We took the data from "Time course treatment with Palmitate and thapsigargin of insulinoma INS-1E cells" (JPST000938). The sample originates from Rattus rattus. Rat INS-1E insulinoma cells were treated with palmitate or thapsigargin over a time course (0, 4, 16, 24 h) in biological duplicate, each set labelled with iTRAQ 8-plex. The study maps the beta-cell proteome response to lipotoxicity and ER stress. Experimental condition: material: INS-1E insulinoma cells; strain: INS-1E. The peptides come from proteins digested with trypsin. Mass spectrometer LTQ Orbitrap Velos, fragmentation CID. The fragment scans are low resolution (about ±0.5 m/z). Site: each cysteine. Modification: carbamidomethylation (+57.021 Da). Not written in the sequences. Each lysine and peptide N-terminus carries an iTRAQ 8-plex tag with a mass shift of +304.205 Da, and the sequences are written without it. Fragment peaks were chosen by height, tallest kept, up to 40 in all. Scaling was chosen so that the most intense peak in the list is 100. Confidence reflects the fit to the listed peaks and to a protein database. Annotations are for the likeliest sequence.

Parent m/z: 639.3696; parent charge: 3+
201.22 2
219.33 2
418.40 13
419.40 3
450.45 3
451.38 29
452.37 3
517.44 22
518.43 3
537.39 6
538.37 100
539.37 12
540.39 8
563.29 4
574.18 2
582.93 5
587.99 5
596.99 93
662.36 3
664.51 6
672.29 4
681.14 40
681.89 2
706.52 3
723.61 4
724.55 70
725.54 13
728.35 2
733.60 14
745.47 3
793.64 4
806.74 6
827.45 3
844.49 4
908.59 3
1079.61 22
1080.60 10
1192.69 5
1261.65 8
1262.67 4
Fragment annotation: 418.40 (b1); 451.38 (y1); 452.37 (y1 iso1); 517.44 (b2); 518.43 (b2 iso1); 538.37 (y2); 539.37 (y2 iso1); 587.99 (b8-H2O 2+); 596.99 (b8 2+); 664.51 (b3); 681.14 (b10-H2O 2+); 706.52 (y4-H2O); 724.55 (y4); 725.54 (y4 iso1); 733.60 (b11 2+); 793.64 (b4); 908.59 (b5); 1079.61 (b7); 1080.60 (b7 iso1); 1192.69 (b8); 1261.65 (b9-H2O); 1262.67 (b9-H2O iso1)
Leading candidate: IVFEDGNISVSK
Confidence in the match: almost certain
Theoretical neutral mass: 1915.0876 Da
Matched intensity: 88%
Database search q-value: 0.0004
From protein: Dihydropyrimidinase-related protein 1 (Crmp1, Q62950)
Position in protein: 452-463
Order not shown by the fragments: G6-N7, S9-V10